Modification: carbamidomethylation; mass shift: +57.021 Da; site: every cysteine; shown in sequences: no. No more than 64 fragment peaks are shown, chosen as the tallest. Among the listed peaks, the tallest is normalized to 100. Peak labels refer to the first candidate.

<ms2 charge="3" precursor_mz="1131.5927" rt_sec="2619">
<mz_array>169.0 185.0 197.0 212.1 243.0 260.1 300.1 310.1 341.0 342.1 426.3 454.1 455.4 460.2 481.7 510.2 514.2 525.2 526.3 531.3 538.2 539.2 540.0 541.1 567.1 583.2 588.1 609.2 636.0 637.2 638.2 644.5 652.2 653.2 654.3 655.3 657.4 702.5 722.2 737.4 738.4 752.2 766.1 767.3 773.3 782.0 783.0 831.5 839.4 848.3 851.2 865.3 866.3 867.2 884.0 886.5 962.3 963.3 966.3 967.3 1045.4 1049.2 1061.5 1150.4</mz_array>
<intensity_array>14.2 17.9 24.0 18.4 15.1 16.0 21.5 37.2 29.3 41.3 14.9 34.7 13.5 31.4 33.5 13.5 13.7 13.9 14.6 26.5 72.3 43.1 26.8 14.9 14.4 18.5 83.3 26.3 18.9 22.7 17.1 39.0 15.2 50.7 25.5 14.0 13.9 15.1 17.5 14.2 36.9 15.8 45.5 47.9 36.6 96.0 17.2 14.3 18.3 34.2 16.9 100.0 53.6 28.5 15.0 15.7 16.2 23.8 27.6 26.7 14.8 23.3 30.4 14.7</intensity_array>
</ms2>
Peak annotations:
260.1  y2 +LK
460.2  y4 +SL
525.2  y9(2+)
1150.4  y10 +T
782.0  y14(2+)
839.4  y15(2+) +D
212.1  b2 +NP
341.0  b3 +E
454.1  b4 +I
653.2  b6 +QA
865.3  b8 +IV
1061.5  b10 +PV
243.0  y2-17
481.7  y8(2+) or b9(2+)
962.3  y8 or b9
654.3  b6 M+1
866.3  b8 M+1
Interpretation: NPEIQAIVPVLLDALEDPSNNTSTCLQSLLK
Chance of being right: 0.99
Alternative assignments: none
Modifications: only the fixed ones | Calculated mass: 3391.7545 Da | Error: +0.5 ppm | Share of listed intensity explained: 34% | Bonds covered: 12 of 30 | Organism: Drosophila melanogaster | Precursor neutral mass: 3391.756 Da | Order taken from the database: N1-P2, Q5-A6, I7-V8, P9-V10, L11-E16, P18-N21, S23-Q27, S28-L29, L30-K31

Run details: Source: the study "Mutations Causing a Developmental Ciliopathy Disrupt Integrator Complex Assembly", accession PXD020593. The study's record names Drosophila melanogaster and Homo sapiens. Sample details: strain: S2. The protein sample was treated with trypsin for digestion. The instrument was Orbitrap Fusion. Fragment masses are of low resolution, good to about 0.5 m/z.